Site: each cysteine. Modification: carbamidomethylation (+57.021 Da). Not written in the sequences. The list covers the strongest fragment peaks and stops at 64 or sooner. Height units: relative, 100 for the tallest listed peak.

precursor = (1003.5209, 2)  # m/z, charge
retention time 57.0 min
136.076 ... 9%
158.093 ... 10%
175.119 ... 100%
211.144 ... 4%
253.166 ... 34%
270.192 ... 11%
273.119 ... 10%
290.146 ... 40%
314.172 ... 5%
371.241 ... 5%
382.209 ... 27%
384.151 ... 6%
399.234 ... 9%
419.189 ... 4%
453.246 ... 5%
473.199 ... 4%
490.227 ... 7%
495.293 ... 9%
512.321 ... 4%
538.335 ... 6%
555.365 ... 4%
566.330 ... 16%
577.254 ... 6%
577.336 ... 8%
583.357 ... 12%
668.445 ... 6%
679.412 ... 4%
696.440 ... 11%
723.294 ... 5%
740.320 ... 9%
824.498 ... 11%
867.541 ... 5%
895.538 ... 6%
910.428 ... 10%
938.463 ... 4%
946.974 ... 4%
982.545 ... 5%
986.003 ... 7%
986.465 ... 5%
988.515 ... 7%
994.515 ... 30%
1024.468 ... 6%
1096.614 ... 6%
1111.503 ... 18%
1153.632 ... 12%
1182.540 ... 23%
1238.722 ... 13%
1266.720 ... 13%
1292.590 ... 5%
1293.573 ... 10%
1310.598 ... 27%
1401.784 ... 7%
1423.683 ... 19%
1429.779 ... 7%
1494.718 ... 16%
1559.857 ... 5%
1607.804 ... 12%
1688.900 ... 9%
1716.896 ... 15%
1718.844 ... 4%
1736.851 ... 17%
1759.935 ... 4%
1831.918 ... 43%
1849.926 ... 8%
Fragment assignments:
175.119 y1 +R
290.146 y2 +D
419.189 y3 +E
490.227 y4 +A
577.254 y5 +S
740.320 y6 +Y
910.428 y8 +GI
1024.468 y9 +N
1111.503 y10 +S
1182.540 y11 +A
1310.598 y12 +Q
1423.683 y13 +I
1494.718 y14 +A
1607.804 y15 +L
1736.851 y16 +E
946.974 y17^2 +R
270.192 b2 +LR
399.234 b3 +E
512.321 b4 +L
583.357 b5 +A
696.440 b6 +I
824.498 b7 +Q
895.538 b8 +A
1096.614 b10 +SN
1153.632 b11 +G
1266.720 b12 +I
1429.779 b13 +Y
1716.896 b16 +SAE
1831.918 b17 +D
158.093 y1-NH3
273.119 y2-NH3
473.199 y4-NH3
723.294 y6-NH3
1292.590 y12-H2O
1293.573 y12-NH3
1718.844 y16-H2O
938.463 y17-NH3^2
253.166 b2-NH3
382.209 b3-NH3
495.293 b4-NH3
566.330 b5-NH3
679.412 b6-NH3
371.241 a3
555.365 a5
668.445 a6
867.541 a8
1238.722 a12
1401.784 a13
1688.900 a16
994.515 precursor-H2O^2
314.172 internal ELA
136.076 immonium Y
Top hit: LRELAIQASNGIYSAEDR (confident)
Calculated mass: 2005.0229 Da | Mass error: +2.2 ppm | Bond coverage: 17 of 17 | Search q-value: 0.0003 | Observed mass: 2005.027 Da | Order not shown by the fragments: none

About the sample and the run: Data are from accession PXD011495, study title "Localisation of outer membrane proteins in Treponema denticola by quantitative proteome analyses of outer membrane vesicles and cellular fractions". The sample derives from Treponema denticola ATCC 35405. The sample: strain: ATCC 35405. Protease for the digest: trypsin. Recorded with HCD fragmentation (instrument: Q Exactive).